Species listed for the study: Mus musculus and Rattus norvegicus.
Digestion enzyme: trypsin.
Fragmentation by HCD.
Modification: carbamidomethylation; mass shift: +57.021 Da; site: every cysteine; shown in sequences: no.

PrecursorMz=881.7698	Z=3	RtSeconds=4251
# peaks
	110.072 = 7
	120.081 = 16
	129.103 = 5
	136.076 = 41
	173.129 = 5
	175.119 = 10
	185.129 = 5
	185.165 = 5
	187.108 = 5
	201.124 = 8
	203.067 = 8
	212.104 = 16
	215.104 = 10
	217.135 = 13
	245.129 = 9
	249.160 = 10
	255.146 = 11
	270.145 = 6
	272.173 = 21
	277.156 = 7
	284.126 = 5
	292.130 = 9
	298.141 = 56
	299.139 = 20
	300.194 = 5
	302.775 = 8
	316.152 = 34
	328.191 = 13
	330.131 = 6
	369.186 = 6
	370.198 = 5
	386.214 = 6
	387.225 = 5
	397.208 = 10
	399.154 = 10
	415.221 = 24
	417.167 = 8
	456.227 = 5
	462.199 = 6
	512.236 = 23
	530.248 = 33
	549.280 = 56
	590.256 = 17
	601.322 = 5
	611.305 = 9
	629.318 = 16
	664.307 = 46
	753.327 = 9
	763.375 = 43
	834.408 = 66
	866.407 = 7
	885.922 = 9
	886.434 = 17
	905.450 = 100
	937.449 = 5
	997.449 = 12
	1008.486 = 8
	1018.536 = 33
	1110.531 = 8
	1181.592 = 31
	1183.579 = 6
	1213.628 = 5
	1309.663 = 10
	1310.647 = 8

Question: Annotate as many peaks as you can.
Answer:
120.08	imm. F
136.08	imm. Y
173.13	internal SL-CO
175.12	y1
185.13	internal IA
187.11	internal VD-CO
201.12	internal SL
203.07	b2
212.10	internal PN
215.10	internal VD
217.14	internal PF-CO
245.13	internal PF
249.16	internal YI-CO
255.15	y2-NH3
272.17	y2
277.16	internal YI
292.13	internal YQ
298.14	b3-H2O
299.14	internal PNS
300.19	internal SLV
316.15	b3
328.19	internal LVD
369.19	y3-NH3
386.21	y3
387.23	a4
397.21	b4-H2O
415.22	b4
456.23	internal PFPN
462.20	internal PNSY
512.24	b5-H2O
530.25	b5
549.28	y4
590.26	internal PNSYQ
601.32	a6
611.31	b6-H2O
629.32	b6
664.31	y5
753.33	internal PNSYQY
763.38	y6
834.41	y7
885.92	y15 2+
905.45	y8
1018.54	y9
1181.59	y10
1309.66	y11

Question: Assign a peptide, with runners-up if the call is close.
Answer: DSLVDVPFPNSYQYIAAVDYNPR
Probability correct: 99%

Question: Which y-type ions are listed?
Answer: y1, y2, y3, y4, y5, y6, y7, y8, y9, y10, y11 and y15.

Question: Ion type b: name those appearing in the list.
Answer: b2, b3, b4, b5 and b6.